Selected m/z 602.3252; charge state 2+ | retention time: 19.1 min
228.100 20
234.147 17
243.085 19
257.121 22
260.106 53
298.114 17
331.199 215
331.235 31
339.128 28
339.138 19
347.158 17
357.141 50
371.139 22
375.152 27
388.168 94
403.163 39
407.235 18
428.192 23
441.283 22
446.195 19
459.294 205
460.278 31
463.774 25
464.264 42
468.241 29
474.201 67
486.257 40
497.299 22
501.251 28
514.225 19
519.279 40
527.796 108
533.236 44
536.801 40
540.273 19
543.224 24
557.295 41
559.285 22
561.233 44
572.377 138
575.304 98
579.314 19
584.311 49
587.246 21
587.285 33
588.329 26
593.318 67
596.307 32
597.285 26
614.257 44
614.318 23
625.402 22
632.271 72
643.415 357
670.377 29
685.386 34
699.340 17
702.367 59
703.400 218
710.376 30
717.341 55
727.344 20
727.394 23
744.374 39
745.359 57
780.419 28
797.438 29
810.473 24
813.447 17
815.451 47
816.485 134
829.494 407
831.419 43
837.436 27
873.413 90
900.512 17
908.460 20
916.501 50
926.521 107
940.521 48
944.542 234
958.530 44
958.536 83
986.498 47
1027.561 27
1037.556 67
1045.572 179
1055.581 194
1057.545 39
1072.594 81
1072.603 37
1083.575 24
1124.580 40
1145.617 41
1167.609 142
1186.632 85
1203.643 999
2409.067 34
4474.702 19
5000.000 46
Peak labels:
331.235 → y(3)
460.278 → y(4)
575.304 → y(5)
703.400 → y(6)
816.485 → y(7)
944.542 → y(8)
1072.603 → y(9)
536.801 → y(9)^2
260.106 → b(2)
388.168 → b(3)
501.251 → b(4)
744.374 → b(6)
873.413 → b(7)
986.498 → b(8)
1057.545 → b(9)
557.295 → y(5)-H2O
685.386 → y(6)-H2O
926.521 → y(8)-H2O
463.774 → y(8)-H2O^2
464.264 → y(8)-NH3^2
1055.581 → y(9)-NH3
527.796 → y(9)-H2O^2
371.139 → b(3)-NH3
727.344 → b(6)-NH3
593.318 → precursor-H2O^2
1203.643 → precursor
486.257 → internal IKDE
Sequences that fit:
1. MQQIKDELAK 0.99
Molecular formula: C51H90N14O17S | Calculated monoisotopic mass: 1202.6329 Da | Precursor error: +2.4 ppm | Explained intensity: 43% | Observed mass: 1202.636 Da | Order taken from the database: none

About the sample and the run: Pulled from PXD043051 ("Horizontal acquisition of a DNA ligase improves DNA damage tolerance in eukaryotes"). The biological material was derived from Adineta vaga. Experimental condition: material: whole animal soluble protein extract. Digestion protease: trypsin. The instrument in this experiment was timsTOF Pro.